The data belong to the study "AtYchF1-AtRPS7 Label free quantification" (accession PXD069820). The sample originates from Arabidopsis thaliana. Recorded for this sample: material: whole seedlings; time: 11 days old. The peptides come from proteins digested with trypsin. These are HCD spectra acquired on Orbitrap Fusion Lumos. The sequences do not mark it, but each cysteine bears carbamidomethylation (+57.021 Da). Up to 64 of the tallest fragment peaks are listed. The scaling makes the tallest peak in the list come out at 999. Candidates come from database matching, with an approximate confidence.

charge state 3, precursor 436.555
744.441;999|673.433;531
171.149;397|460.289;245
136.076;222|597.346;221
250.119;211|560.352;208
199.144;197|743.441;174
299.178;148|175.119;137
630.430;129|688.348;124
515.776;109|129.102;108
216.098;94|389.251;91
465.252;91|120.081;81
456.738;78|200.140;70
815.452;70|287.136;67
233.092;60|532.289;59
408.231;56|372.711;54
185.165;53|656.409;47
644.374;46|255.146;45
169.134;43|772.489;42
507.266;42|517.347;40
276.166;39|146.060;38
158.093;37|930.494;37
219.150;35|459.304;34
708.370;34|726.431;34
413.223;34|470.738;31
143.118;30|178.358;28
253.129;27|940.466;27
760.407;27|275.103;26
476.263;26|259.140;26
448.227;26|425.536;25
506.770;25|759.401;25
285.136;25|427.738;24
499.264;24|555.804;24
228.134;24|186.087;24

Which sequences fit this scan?
NYTNAFHALTR
P(correct): 99%

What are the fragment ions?
imm. F	120.08
imm. Y	136.08
y1-NH3	158.09
y1	175.12
a2	250.12
y2-NH3	259.14
y2	276.17
int. TNA	287.14
y5 2+	299.18
y6 2+	372.71
y3	389.25
y7 2+	408.23
y8-NH3 2+	456.74
y4	460.29
y8 2+	465.25
y9-H2O 2+	506.77
y9-NH3 2+	507.27
y9 2+	515.78
y5	597.35
y7	815.45

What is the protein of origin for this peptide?
Mitochondrial dicarboxylate/tricarboxylate transporter DTC (DTC, Q9C5M0), residues 146 to 156; number of other genes with the same peptide: 1.

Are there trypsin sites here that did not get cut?
No site was missed.

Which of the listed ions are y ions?
y1, y2, y3, y4, y5, y6, y7, y8 and y9.

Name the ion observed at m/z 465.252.
The ion at m/z 465.252 is y8 2+, corresponding to the last 8 residues (NAFHALTR), charge 2+.